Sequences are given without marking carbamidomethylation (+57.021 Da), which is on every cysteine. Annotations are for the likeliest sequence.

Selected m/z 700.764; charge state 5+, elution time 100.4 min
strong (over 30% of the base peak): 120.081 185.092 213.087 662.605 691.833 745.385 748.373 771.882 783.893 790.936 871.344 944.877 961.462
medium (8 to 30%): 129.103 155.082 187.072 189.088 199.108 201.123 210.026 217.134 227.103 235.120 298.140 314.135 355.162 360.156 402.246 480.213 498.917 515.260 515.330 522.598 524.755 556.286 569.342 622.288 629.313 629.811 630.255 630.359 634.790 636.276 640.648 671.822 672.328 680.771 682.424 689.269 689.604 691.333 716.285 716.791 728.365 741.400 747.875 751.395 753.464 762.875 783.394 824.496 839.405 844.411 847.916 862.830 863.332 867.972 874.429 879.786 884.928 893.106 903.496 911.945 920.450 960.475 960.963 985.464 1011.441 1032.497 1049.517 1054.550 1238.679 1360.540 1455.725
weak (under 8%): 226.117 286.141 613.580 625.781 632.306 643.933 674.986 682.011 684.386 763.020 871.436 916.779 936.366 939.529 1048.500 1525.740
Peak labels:
ion	m/z
a2	201.123
internal-PGA	226.117
internal-PGAE	355.162
y4	480.213
y12^3+	498.917
y13^3+	522.598
b5	569.342
y10-H2O^2+	625.781
y10^2+	634.790
y17^3+	640.648
b6	682.424
y11^2+	691.333
y11^2+ isotope	691.833
b14^2+	741.400
y12^2+	747.875
y12^2+ isotope	748.373
y13-CH4SO^2+	751.395
b7	753.464
y13^2+	783.394
y13^2+ isotope	783.893
b15^2+	790.936
b8	824.496
y14-NH3^2+	839.405
y14^2+	847.916
b17^2+	867.972
y15-H2O^2+	874.429
b18^2+	903.496
y16^2+	911.945
b9	939.529
y17^2+	960.475
y8	1011.441
b10	1054.550
b12	1238.679
Best hit: DIRALIAADDLAKDVPGAEALLEKHQEHKGEM[+15.9949]
ID confidence: firm
Modified residues: oxidation on M32; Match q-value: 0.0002; Protein: Spectrin alpha chain isoform X1 (LOC113494614, A0A7E5VKL6); Residues: 383-414; Organism: Trichoplusia ni; Measured neutral mass: 3498.784 Da

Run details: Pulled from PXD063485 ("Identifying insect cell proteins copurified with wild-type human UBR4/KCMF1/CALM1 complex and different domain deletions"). The material is from Trichoplusia ni. The sample: strain: High Five cells; material: purified recombinant human UBR4/KCMF1/CALM1 complex with copurified insect proteins; extract: HisTrap affinity and size-exclusion purification. Protease: Asp-N. Fragment spectra were generated by HCD and measured on Orbitrap Exploris 480.